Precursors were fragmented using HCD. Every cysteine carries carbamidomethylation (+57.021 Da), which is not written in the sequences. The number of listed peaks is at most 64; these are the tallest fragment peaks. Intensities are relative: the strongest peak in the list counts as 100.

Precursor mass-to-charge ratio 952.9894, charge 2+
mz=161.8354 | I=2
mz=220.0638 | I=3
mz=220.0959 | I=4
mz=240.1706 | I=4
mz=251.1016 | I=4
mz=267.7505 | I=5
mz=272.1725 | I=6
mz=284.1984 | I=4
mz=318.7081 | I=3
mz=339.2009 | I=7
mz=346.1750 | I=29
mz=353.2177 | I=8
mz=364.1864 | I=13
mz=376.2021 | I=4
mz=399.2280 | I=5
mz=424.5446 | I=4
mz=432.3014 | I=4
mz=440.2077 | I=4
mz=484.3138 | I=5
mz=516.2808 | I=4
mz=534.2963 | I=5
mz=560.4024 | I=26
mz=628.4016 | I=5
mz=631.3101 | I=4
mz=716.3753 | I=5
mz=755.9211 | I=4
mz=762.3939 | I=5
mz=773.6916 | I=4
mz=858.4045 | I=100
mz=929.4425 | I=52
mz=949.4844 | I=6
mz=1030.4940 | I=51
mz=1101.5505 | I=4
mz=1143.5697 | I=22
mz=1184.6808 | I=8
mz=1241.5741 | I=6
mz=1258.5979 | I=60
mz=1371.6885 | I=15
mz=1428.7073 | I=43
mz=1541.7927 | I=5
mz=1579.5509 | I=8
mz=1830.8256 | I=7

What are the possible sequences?
YSLLGIDLTAPSNNSSPR
Conf.: high, 99%

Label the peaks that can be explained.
{"y8": 858.4045, "y12": 1258.5979, "y9": 929.4425, "y10": 1030.4940, "y14": 1428.7073, "b3-H2O": 346.1750, "y11": 1143.5697, "y13": 1371.6885, "b3": 364.1864, "y12-NH3": 1241.5741, "y2": 272.1725, "b7": 762.3939, "b5": 534.2963, "y15": 1541.7927, "b5-H2O": 516.2808, "b2": 251.1016, "int. LLG": 284.1984}